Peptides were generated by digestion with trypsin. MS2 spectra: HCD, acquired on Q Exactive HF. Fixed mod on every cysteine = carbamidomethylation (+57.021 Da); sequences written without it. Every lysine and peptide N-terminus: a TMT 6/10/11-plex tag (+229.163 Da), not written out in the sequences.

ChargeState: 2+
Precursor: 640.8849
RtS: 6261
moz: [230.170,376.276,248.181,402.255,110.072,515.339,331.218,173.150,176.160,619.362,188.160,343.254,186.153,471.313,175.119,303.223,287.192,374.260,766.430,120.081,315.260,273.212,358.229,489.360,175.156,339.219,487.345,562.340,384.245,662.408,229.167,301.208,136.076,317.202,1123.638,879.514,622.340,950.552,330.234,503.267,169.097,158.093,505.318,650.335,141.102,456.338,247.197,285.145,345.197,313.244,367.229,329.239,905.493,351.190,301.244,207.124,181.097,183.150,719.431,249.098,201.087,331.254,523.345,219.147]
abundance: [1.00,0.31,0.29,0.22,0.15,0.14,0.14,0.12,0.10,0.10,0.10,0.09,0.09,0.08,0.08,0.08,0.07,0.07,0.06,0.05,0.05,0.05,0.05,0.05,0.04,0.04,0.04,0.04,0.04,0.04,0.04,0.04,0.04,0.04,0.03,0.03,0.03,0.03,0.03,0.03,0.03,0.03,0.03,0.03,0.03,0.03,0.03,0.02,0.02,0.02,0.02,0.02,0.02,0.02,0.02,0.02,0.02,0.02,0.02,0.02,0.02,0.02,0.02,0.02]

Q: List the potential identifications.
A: TALFGGEK
Match confidence: 99%

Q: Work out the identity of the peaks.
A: 120.081 imm(F), 230.170 tag ion, 303.223 a_1, 331.218 b_1, 374.260 a_2, 376.276 y_1, 384.245 b_2-H2O, 402.255 b_2, 487.345 a_3, 505.318 y_2, 515.339 b_3, 562.340 y_3, 619.362 y_4, 662.408 b_4, 719.431 b_5, 766.430 y_5, 879.514 y_6, 905.493 b_7, 950.552 y_7

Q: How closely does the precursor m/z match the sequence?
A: Against the calculated m/z of 640.8844, the error is +0.8 ppm.

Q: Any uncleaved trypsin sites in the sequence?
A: There are none.

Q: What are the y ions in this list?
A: y1, y2, y3, y4, y5, y6 and y7.

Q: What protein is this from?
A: Uncharacterized protein (EHUX00137_LOCUS43947, A0A7S3TTI2), residues 244 to 251; number of other genes with the same peptide: 2.